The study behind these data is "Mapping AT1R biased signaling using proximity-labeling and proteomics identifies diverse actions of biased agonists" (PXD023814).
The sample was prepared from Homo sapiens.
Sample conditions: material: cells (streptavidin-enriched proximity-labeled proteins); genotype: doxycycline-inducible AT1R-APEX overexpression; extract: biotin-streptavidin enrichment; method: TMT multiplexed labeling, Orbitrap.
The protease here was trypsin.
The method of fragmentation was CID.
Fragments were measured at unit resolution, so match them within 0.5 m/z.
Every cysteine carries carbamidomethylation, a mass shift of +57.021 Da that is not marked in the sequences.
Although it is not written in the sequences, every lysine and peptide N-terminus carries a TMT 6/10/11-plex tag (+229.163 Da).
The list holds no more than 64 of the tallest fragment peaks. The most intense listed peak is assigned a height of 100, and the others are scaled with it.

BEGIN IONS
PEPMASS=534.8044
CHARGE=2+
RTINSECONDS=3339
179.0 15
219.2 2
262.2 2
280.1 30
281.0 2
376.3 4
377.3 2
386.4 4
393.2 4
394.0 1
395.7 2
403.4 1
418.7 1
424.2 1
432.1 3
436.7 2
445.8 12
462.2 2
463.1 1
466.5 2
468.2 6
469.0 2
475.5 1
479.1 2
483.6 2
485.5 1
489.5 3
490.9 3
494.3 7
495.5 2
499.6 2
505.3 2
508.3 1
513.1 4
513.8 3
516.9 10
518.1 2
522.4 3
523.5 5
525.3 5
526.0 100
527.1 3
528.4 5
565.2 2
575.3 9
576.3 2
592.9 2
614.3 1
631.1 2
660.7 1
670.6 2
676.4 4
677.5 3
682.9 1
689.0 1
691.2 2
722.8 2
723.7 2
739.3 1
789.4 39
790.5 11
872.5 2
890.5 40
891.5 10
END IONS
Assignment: VFVTLTC (98%)
Molecular formula: C46[13C]4H82N9[15N]O13S | Precursor error: +5.1 ppm | Share of listed intensity explained: 67% | Backbone bonds with an ion: 4 of 6 | From protein: Beta-arrestin-2 (ARRB2, P32121) | Measured neutral mass: 1067.594 Da | Cleavage: one end was not made by the enzyme
Peak labels: 179.0 y1, 280.1 y2, 393.2 y3, 494.3 y4, 526.0 prec-18^2, 575.3 b3, 576.3 b3 M+1, 676.4 b4, 789.4 b5, 790.5 b5 M+1, 890.5 b6, 891.5 b6 M+1